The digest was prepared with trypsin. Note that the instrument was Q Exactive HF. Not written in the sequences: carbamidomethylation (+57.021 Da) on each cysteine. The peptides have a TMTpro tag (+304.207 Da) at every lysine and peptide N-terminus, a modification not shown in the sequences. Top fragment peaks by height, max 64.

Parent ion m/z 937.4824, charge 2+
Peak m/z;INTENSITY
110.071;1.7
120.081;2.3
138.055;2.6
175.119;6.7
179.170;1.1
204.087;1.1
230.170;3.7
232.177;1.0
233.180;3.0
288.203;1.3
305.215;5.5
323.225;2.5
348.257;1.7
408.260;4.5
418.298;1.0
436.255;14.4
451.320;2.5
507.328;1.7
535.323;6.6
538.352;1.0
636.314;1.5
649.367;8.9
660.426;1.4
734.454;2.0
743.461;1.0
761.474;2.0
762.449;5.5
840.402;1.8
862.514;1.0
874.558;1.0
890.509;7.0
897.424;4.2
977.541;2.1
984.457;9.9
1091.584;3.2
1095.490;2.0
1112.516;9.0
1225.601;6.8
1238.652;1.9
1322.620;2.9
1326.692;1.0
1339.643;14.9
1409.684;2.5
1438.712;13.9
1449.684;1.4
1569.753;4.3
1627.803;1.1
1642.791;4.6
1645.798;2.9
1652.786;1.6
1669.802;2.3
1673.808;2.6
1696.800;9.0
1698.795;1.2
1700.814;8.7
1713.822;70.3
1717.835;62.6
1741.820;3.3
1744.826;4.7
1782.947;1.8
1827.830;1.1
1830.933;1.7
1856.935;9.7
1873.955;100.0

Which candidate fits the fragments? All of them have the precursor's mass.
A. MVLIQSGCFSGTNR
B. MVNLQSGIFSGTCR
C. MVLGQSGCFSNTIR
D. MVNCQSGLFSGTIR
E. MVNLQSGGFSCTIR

E = MVNLQSGGFSCTIR. Matching b and y ions: 5 for A, 14 for B, 8 for C, 8 for D and 18 for E.

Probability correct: 0.99
Labelled peaks: imm. F = 120.081, y1 = 175.119, y2 = 288.203, whole tag = 305.215, a1 = 408.260, b1 = 436.255, a2 = 507.328, b2 = 535.323, y5 = 636.314, b3 = 649.367, a4 = 734.454, b4 = 762.449, y7 = 840.402, a5 = 862.514, b5 = 890.509, y8 = 897.424, b6 = 977.541, y9 = 984.457, b8 = 1091.584, y10-NH3 = 1095.490, y10 = 1112.516, y11 = 1225.601, b9 = 1238.652, y12-NH3 = 1322.620, y12 = 1339.643, y13 = 1438.712, precursor = 1873.955